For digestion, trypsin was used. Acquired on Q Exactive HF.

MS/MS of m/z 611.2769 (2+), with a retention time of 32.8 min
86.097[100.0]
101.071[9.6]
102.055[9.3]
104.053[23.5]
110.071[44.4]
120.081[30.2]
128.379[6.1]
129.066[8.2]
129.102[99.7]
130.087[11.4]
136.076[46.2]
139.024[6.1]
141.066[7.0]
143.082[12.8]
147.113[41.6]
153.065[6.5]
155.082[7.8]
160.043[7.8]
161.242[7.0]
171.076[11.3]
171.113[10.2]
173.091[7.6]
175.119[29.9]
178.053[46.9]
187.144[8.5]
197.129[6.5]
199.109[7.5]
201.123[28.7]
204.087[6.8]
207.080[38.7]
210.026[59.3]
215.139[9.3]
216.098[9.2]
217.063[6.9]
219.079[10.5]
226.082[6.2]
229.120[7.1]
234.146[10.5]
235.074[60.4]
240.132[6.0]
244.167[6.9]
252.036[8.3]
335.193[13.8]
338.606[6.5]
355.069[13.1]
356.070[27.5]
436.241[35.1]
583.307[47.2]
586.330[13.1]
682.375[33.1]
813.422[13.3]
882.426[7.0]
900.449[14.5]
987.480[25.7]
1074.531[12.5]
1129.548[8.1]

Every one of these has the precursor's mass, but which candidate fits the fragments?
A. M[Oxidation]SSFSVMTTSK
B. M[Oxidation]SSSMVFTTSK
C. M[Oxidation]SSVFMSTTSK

Option B: M[Oxidation]SSSMVFTTSK.

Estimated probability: 99%
Annotated peaks: 147.11 (y1+), 234.15 (y2+), 335.19 (y3+), 436.24 (y4+), 583.31 (y5+), 682.38 (y6+), 813.42 (y7+), 900.45 (y8+), 987.48 (y9+), 1074.53 (y10+), 235.07 (b2+), 129.10 (y1-H2O+), 130.09 (y1-NH3+), 882.43 (y8-H2O+), 171.08 (b2-CH4SO+), 217.06 (b2-H2O+), 207.08 (a2+), 104.05 (M immonium), 120.08 (F immonium)